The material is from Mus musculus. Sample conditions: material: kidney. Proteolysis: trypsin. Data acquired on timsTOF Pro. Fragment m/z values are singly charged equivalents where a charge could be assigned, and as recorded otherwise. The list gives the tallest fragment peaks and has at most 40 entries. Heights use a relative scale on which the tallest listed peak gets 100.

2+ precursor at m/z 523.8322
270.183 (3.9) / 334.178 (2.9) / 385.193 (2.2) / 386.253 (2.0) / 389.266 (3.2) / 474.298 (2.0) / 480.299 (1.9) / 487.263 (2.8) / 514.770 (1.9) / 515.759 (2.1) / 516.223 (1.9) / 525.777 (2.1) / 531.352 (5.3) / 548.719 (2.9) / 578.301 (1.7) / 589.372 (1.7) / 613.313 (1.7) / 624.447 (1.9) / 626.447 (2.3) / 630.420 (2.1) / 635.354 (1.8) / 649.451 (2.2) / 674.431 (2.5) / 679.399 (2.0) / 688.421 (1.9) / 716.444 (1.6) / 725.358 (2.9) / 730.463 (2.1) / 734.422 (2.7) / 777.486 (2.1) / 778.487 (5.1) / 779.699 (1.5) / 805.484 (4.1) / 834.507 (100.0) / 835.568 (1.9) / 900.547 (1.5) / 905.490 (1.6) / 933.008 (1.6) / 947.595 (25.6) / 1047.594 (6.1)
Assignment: VLGFVK(+72.02)LAK [0.65]; or VLGFVKLAK(+72.02) [0.05]
Same sequence; the site is what is uncertain.
Precursor neutral mass: 1045.650 Da
Peak labels under the best match: y4 at 531.352 | y5 at 630.420 | y6 at 777.486 | y7 at 834.507 | y8 at 947.595 | y8^2+ at 474.298 | b3 at 270.183 | b6 at 716.444 | b8 at 900.547